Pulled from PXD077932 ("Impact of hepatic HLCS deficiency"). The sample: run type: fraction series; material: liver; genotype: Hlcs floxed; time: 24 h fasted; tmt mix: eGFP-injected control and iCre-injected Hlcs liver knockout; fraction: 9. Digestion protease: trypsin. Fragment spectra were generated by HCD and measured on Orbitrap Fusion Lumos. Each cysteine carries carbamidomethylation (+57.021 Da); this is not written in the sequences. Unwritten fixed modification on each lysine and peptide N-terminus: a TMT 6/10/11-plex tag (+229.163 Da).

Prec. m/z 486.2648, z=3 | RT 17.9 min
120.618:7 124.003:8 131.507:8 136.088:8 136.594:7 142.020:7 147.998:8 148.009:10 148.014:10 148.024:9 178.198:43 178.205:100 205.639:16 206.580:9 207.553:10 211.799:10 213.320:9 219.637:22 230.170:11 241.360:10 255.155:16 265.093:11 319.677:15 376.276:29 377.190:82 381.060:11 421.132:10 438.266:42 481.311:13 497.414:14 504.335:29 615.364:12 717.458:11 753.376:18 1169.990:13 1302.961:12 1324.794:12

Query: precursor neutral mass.
1455.773 Da, found by subtracting 1.00728 from the m/z and multiplying the difference by 3.

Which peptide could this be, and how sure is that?
* AHAEDAEGAK (prob. 0.99)

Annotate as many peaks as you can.
376.276 -> y1, 504.335 -> y3, 438.266 -> b2, 219.637 -> b2++, 255.155 -> b3++, 319.677 -> b4++, 753.376 -> b5, 377.190 -> b5++, 615.364 -> y4-H2O, 481.311 -> a3, 230.170 -> cleaved tag

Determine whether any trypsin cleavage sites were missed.
None were missed.

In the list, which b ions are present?
b2, b3, b4 and b5.